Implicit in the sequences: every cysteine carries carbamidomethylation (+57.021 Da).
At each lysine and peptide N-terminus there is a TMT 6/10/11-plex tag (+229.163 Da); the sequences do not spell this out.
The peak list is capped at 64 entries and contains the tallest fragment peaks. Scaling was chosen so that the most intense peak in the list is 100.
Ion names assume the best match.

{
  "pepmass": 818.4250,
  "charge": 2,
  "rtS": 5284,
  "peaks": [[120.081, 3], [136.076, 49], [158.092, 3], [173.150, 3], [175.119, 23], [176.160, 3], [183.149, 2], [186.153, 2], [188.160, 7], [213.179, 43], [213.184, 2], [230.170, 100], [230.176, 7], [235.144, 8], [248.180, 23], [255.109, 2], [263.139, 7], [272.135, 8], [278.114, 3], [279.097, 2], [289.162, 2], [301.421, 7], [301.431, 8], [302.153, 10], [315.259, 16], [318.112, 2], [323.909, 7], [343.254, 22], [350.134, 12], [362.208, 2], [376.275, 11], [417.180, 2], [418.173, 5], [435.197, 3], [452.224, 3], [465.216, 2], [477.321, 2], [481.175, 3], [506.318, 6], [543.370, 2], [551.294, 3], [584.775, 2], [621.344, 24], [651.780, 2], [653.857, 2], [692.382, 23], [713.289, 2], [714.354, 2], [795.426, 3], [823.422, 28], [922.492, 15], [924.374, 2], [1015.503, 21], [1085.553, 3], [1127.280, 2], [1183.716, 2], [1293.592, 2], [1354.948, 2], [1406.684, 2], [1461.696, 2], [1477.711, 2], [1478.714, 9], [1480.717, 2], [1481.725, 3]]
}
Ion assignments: 136.076 is Y immonium, 158.092 is y1-17, 175.119 is y1, 230.170 is tag ion, 235.144 is internal VY-28, 263.139 is internal VY, 272.135 is y2-17, 278.114 is internal YN, 279.097 is internal YD, 289.162 is y2, 302.153 is internal AMV, 315.259 is a1, 318.112 is internal DAM, 343.254 is b1, 350.134 is internal YDA, 362.208 is internal VYV, 417.180 is internal DAMV, 435.197 is y3-17, 452.224 is y3, 465.216 is internal AMVY, 481.175 is internal YDAM, 506.318 is b2, 551.294 is y4, 621.344 is b3, 692.382 is b4, 714.354 is y5, 795.426 is a5, 823.422 is b5, 922.492 is b6, 1015.503 is y8, 1085.553 is b7, 1293.592 is y10
Best match: LYDAMVYVYNR [99%]
Mods: only the fixed ones | Monoisotopic mass: 1634.8330 Da | Measured neutral mass: 1634.835 Da | Residues the ladder does not order: none

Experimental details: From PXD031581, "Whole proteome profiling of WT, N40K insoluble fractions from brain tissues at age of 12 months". The sample under study is from Mus musculus. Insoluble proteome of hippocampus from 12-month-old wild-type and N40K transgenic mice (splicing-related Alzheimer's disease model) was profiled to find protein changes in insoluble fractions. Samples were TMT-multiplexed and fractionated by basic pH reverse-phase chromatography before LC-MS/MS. Enzyme used for proteolysis: trypsin. Instrument: Q Exactive HF; fragmentation: HCD.